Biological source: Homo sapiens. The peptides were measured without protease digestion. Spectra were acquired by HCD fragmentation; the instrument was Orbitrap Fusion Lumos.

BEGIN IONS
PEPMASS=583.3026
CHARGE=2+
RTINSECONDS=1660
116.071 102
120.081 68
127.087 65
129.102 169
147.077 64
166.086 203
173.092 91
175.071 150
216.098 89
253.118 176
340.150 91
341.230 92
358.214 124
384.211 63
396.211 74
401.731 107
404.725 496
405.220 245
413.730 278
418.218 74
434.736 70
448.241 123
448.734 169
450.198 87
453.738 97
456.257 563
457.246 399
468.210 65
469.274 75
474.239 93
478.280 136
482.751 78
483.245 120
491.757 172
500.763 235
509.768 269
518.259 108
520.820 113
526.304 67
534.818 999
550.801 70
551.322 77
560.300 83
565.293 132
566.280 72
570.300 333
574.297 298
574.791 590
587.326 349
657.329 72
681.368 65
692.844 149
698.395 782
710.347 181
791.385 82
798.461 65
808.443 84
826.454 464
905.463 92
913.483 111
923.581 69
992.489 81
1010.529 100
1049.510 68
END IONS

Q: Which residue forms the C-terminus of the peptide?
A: Phenylalanine [F].

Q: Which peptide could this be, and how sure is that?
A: RIADNKQSSF 99%

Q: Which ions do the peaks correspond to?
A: 120.081 imm F, 147.077 internal SS-CO, 166.086 y1+, 175.071 internal SS, 216.098 internal QS, 253.118 y2+, 340.150 y3+, 341.230 b3+, 404.725 b7-H2O++, 405.220 b7-NH3++, 413.730 b7++, 448.241 b8-H2O++, 448.734 b8-NH3++, 450.198 y4-H2O+, 456.257 b4+, 457.246 b8++, 468.210 y4+, 491.757 b9-H2O++, 500.763 b9++, 570.300 b5+, 574.297 parent-H2O++, 574.791 parent-NH3++, 681.368 b6-NH3+, 698.395 b6+, 710.347 y6+, 798.461 a7+, 808.443 b7-H2O+, 826.454 b7+, 913.483 b8+

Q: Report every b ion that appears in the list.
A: b3, b4, b5, b6, b7, b8 and b9.

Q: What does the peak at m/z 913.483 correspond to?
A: m/z: 913.483 | Ion: b8+ | Description: the first 8 residues (RIADNKQS), charge 1+

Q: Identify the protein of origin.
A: Inter-alpha-trypsin inhibitor heavy chain H1 (ITIH1, P19827), residues 514 to 523.